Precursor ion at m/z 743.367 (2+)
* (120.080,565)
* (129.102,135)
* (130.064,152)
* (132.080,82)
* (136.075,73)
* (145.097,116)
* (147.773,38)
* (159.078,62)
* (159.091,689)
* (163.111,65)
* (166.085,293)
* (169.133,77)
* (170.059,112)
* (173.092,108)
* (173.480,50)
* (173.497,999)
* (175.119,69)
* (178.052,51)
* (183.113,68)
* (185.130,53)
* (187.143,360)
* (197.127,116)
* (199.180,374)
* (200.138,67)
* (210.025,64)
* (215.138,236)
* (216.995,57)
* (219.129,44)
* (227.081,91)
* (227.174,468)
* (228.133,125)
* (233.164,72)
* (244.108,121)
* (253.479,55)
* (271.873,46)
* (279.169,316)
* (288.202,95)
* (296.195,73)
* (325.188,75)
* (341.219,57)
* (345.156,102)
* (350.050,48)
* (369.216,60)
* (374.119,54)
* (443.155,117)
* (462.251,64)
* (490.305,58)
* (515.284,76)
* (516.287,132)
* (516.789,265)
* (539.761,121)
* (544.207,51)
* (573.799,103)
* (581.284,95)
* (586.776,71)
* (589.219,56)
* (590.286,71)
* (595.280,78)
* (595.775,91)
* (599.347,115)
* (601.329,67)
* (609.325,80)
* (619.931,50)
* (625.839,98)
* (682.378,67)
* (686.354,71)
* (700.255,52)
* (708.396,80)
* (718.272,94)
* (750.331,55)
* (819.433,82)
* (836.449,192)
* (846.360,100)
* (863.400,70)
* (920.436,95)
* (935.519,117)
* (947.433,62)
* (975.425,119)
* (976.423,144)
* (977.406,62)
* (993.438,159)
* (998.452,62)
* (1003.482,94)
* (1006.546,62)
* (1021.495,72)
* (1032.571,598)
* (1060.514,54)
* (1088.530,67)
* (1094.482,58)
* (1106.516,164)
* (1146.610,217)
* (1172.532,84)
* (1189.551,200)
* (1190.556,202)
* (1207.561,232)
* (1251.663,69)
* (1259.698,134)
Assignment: WGTDEEKFITIF
Confidence in the match: confident
Mods: none
Calculated monoisotopic mass: 1484.7187 Da
Backbone bonds with an ion: 9 of 11
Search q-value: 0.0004
Organism: Mus musculus
Measured neutral mass: 1484.719 Da
Termini: one end was not made by the enzyme
Explained peaks: immonium W = 159.091 | immonium F = 120.080 | y2 = 279.169 | y1 = 166.085 | b10 = 1207.561 | b10-H2O isotope = 1190.556 | b10-H2O = 1189.551 | b9 = 1106.516 | b8 = 993.438 | b8-H2O isotope = 976.423 | b2 = 244.108 | b8-H2O = 975.425 | b3 = 345.156 | b7 = 846.360 | b6 = 718.272 | b10-NH3 2+ = 595.775 | b10-H2O 2+ = 595.280 | int(KFIT) = 490.305 | b5 = 589.219 | int(DEE) = 374.119 | b6-H2O = 700.255

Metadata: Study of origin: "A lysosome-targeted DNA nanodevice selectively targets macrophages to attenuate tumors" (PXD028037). The sample material stems from Mus musculus. Cells lysed in 4% sodium deoxycholate, reduced with DTT, alkylated with iodoacetamide, trypsin digested overnight, SDC removed by TFA precipitation, desalted on Oasis HLB µElution plate; LC-MS/MS on Orbitrap Fusion Lumos. Protein cleavage by trypsin. Instrument: Orbitrap Fusion Lumos (fragmentation by HCD).